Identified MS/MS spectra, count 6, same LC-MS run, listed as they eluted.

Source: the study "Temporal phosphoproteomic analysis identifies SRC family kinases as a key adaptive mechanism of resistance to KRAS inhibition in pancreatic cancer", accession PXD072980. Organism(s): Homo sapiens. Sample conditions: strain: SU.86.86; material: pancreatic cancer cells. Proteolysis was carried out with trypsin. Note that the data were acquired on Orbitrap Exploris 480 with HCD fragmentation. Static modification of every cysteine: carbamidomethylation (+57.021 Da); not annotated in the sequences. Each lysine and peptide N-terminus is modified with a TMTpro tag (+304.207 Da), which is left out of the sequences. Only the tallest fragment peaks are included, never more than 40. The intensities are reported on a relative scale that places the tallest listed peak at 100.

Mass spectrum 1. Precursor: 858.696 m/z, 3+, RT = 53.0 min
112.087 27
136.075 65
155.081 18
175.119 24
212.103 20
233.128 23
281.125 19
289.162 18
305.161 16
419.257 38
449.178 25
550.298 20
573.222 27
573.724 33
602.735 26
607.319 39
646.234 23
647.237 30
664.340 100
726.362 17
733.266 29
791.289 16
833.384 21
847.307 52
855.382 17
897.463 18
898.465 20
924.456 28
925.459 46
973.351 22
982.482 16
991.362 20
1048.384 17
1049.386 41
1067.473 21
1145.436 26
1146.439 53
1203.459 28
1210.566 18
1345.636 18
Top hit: NMGGPYGGGNYGPGGSGGSGGY[Phospho]GGR (0.99)
Taxon: Homo sapiens
Fragment annotation: 175.119 [y1], 289.162 [y3], 646.234 [y6], 733.266 [y7], 847.307 [y9], 991.362 [y11], 1048.384 [y12], 1145.436 [y13], 573.222 [y13++], 419.257 [b1], 550.298 [b2], 607.319 [b3], 664.340 [b4], 924.456 [b6], 973.351 [y11-H2O], 155.081 [internal GP], 212.103 [internal GGP], 112.087 [imm R-NH3], 136.075 [imm Y], 573.724 [y13++ M+1]

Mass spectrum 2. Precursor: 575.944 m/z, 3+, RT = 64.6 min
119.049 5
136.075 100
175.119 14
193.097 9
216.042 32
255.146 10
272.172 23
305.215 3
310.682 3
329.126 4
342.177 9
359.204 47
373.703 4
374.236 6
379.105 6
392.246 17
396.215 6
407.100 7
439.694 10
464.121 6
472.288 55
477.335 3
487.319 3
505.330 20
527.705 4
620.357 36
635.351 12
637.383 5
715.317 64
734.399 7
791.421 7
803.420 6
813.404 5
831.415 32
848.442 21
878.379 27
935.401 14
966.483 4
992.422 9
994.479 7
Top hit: SLDNGGYY[Phospho]ISPR (0.90); SLDNGGY[Phospho]YISPR (0.10)
Taxon: Homo sapiens
Fragment annotation for the leading candidate: 175.119 [y1], 272.172 [y2], 359.204 [y3], 472.288 [y4], 715.317 [y5], 878.379 [y6], 439.694 [y6++], 935.401 [y7], 992.422 [y8], 392.246 [b1], 505.330 [b2], 620.357 [b3], 734.399 [b4], 791.421 [b5], 848.442 [b6], 255.146 [y2-NH3], 342.177 [y3-NH3], 487.319 [b2-H2O], 831.415 [b6-NH3], 994.479 [b7-NH3], 477.335 [a2], 379.105 [internal YY[Phospho]-CO], 407.100 [internal YY[Phospho]], 464.121 [internal GYY[Phospho]], 136.075 [imm Y], 216.042 [imm Y(ph)], 305.215 [intact tag]

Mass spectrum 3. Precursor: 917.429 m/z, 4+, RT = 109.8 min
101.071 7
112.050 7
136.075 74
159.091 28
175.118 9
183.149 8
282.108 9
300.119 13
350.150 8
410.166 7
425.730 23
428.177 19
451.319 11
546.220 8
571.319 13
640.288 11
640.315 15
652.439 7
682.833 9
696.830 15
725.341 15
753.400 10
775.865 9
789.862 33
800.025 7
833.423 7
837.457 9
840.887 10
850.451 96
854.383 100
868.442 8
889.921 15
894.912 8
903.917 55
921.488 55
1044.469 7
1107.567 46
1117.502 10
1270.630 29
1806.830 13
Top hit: LRSY[Phospho]EDMIGEEVPSDQYYWAPLAQHER (0.99)
Taxon: Homo sapiens
Fragment annotation: 175.118 [y1], 640.315 [y5], 753.400 [y6], 850.451 [y7], 425.730 [y7++], 921.488 [y8], 1107.567 [y9], 1270.630 [y10], 640.288 [b7++], 696.830 [b8++], 725.341 [b9++], 789.862 [b10++], 854.383 [b11++], 1806.830 [b12], 903.917 [b12++], 1117.502 [b16++], 833.423 [y7-NH3], 894.912 [b12-H2O++], 1044.469 [b15-H2O++], 282.108 [internal PSD-H2O], 300.119 [internal PSD], 350.150 [internal YW], 428.177 [internal PSDQ], 101.071 [imm Q], 136.075 [imm Y], 159.091 [imm W]

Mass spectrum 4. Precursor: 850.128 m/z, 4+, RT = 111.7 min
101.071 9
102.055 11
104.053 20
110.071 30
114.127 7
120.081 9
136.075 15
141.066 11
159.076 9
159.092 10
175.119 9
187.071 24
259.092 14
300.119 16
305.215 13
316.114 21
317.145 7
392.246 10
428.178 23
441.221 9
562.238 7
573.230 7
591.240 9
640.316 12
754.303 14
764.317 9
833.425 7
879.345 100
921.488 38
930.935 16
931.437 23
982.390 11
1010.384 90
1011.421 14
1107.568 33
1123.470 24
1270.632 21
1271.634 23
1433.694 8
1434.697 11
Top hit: SY[Phospho]EDMIGEEVPSDQYYWAPLAQHER (0.90)
Taxon: Homo sapiens
Fragment annotation: 175.119 [y1], 441.221 [y3], 640.316 [y5], 921.488 [y8], 1107.568 [y9], 1270.632 [y10], 1433.694 [y11], 930.935 [y15++], 392.246 [b1], 764.317 [b3], 879.345 [b4], 1010.384 [b5], 1123.470 [b6], 833.425 [y7-NH3], 982.390 [a5], 159.076 [internal GE-CO], 187.071 [internal GE], 259.092 [internal EE], 300.119 [internal PSD], 316.114 [internal GEE], 428.178 [internal PSDQ], 591.240 [internal PSDQY], 754.303 [internal PSDQYY], 101.071 [imm Q], 102.055 [imm E], 104.053 [imm M], 110.071 [imm H], 136.075 [imm Y], 159.092 [imm W], 305.215 [intact tag], 931.437 [y15++ M+1], 1271.634 [y10 M+1], 1434.697 [y11 M+1]

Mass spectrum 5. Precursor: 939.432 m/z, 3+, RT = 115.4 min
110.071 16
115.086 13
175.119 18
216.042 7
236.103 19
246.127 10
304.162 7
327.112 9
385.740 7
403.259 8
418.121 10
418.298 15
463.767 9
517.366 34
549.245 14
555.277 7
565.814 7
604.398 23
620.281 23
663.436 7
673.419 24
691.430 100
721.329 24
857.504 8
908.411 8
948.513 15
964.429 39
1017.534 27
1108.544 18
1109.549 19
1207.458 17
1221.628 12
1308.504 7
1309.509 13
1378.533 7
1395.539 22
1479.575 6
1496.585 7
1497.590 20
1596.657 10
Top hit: LVSSPCCIVTSTY[Phospho]GWTANMER (0.99)
Taxon: Homo sapiens
Fragment annotation: 175.119 [y1], 304.162 [y2], 549.245 [y4], 620.281 [y5], 721.329 [y6], 964.429 [y8], 1207.458 [y9], 1308.504 [y10], 1395.539 [y11], 1496.585 [y12], 418.298 [b1], 517.366 [b2], 604.398 [b3], 691.430 [b4], 948.513 [b6], 1108.544 [b7], 1221.628 [b8], 673.419 [b4-H2O], 663.436 [a4], 418.121 [internal PCC], 216.042 [imm Y(ph)], 1109.549 [b7 M+1]

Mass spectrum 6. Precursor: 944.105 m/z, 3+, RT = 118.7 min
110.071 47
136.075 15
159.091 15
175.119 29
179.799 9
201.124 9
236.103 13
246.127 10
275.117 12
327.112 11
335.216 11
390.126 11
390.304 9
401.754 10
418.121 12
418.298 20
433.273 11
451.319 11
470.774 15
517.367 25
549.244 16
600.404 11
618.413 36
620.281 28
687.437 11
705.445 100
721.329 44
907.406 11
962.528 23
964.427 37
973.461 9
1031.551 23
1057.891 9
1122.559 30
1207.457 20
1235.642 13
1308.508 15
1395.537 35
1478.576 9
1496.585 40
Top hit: LVTSPCCIVTSTY[Phospho]GWTANMER (0.99)
Taxon: Homo sapiens
Fragment annotation: 175.119 [y1], 549.244 [y4], 620.281 [y5], 721.329 [y6], 907.406 [y7], 964.427 [y8], 1207.457 [y9], 1308.508 [y10], 1395.537 [y11], 1496.585 [y12], 418.298 [b1], 517.367 [b2], 618.413 [b3], 705.445 [b4], 962.528 [b6], 1122.559 [b7], 1235.642 [b8], 1478.576 [y12-H2O], 600.404 [b3-H2O], 687.437 [b4-H2O], 390.304 [a1], 201.124 [internal VT], 418.121 [internal PCC], 136.075 [imm Y], 159.091 [imm W]